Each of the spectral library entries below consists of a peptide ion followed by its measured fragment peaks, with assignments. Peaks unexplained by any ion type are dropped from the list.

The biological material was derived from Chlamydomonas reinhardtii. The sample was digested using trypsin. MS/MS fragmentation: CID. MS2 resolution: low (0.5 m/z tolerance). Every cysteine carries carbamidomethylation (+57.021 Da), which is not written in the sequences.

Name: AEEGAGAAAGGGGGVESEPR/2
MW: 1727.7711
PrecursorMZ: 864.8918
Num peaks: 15
728.4 29 b9
755.3 23 y7-H2O
765.1 33 y18^2
785.5 19 b10
829.6 79 y19^2
856.0 100 prec-H2O^2
887.4 17 y9
944.5 16 y10
1001.5 43 y11
1002.4 29 y11 isotope
1072.5 27 y12
1073.6 13 y12 isotope
1143.5 39 y13
1144.6 17 y13 isotope
1271.7 19 y15
ID confidence: 99%

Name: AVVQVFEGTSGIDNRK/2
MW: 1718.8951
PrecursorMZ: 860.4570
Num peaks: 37
381.3 5 b4-NH3
398.3 9 b4
417.3 27 y3
418.3 7 y3 isotope
497.3 10 b5
532.2 11 y4
644.4 6 b6
645.3 19 y5
646.3 7 y5 isotope
661.9 10 y12^2
702.4 15 y6
703.3 8 y6 isotope
745.4 100 a7
773.4 13 b7
775.6 50 y14^2
789.4 26 y7
790.5 6 y7 isotope
851.6 40 prec-H2O^2
890.4 13 y8
913.5 5 b9-H2O
929.4 6 y9-H2O
930.5 8 y9-NH3
947.5 71 y9
948.5 25 y9 isotope
1000.4 6 b10-H2O
1058.6 8 b11-NH3 or y10-H2O
1075.6 9 b11
1076.6 40 y10
1077.5 14 y10 isotope
1188.6 7 b12
1205.6 12 y11-H2O
1223.6 82 y11
1224.6 35 y11 isotope
1303.8 12 b13
1322.7 27 y12
1323.7 15 y12 isotope
1450.7 10 y13
ID confidence: 99%

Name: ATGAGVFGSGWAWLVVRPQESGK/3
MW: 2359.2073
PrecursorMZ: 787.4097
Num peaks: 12
439.2 10 b6-H2O
457.2 5 b6
645.3 2 y6
730.4 11 b9-H2O or y21^3
748.3 3 b9
769.4 19 y13-H2O^2
850.5 9 y15^2
879.1 38 y16^2
952.7 100 y17^2
1002.2 12 y18^2
1030.8 34 y19^2
1094.8 8 y21^2
ID confidence: 99%

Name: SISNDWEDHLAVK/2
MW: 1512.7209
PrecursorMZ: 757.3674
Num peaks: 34
317.3 10 y3
430.4 7 y4
517.4 6 b5
549.4 3 y5-H2O
567.4 13 y5
568.4 4 y5 isotope
648.6 13 y11-H2O^2
657.5 100 y11^2
682.4 15 y6
683.5 5 y6 isotope
685.3 4 b6-H2O
686.3 5 b6-NH3
748.7 47 prec-H2O^2
811.5 19 y7
812.4 6 y7 isotope
947.4 6 b8
997.6 32 y8
998.5 14 y8 isotope
1084.4 7 b9
1085.6 5 b9 isotope
1112.5 13 y9
1113.5 6 y9 isotope
1197.5 12 b10
1198.5 7 b10 isotope
1226.7 6 y10
1227.6 3 y10 isotope
1268.6 14 b11
1269.6 6 b11 isotope
1296.6 4 y11-NH3
1313.6 21 y11
1314.6 13 y11 isotope
1350.6 4 b12-NH3
1367.6 21 b12
1368.6 14 b12 isotope
ID confidence: 99%